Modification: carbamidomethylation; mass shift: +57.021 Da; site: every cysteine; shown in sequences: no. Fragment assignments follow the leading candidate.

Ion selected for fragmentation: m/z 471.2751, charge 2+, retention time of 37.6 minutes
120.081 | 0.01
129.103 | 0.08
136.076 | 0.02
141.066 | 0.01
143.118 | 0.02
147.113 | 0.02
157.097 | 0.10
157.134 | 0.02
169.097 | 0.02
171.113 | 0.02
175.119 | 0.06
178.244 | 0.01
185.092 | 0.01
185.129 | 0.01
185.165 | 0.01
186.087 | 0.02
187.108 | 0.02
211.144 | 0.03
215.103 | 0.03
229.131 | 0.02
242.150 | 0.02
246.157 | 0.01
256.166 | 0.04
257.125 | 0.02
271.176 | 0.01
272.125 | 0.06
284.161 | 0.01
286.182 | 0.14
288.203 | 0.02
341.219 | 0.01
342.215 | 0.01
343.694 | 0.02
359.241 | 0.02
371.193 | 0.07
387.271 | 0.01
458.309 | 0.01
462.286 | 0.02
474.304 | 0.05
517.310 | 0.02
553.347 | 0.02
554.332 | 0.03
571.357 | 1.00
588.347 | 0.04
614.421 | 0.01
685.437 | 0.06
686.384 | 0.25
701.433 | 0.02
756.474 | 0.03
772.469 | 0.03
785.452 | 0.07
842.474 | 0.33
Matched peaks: 175.12 (y1 +R) | 288.20 (y2 +I) | 387.27 (y3 +V) | 474.30 (y4 +S) | 571.36 (y5 +P) | 286.18 (y5++) | 686.38 (y6 +D) | 343.69 (y6++) | 785.45 (y7 +V) | 842.47 (y8 +G) | 157.10 (b2 +VG) | 256.17 (b3 +V) | 371.19 (b4 +D) | 271.18 (y2-NH3) | 553.35 (y5-H2O) | 554.33 (y5-NH3) | 129.10 (a2) | 169.10 (int SV-H2O) | 185.09 (int PS) | 187.11 (int SV) | 215.10 (int VD) | 272.13 (int GVD) | 284.16 (int PSV)
Suggested sequence: VGVDPSVIR [confident]
Molecular formula: C41H72N12O13
Monoisotopic mass: 940.5342 Da
Mass error: +1.6 ppm
Explained intensity: 80%
Backbone bonds with an ion: 8 of 8
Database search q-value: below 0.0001
Neutral mass: 940.536 Da
Order taken from the database: none
Probably co-isolated: VAALAASLAR/2 at m/z 471.79, with 171.11 (b2) | 242.15 (b3) | 246.16 (y2) | 359.24 (y3) | 517.31 (y5) | 588.35 (y6) | 701.43 (y7) | 772.47 (y8)

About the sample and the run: Species sampled: Moorella thermoacetica ATCC 39073. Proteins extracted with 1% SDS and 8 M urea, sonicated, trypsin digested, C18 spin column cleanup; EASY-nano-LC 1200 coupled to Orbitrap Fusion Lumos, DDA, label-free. Sample details: strain: ATCC 39073. The protease here was trypsin. Recorded with HCD fragmentation (instrument: Orbitrap Fusion Lumos).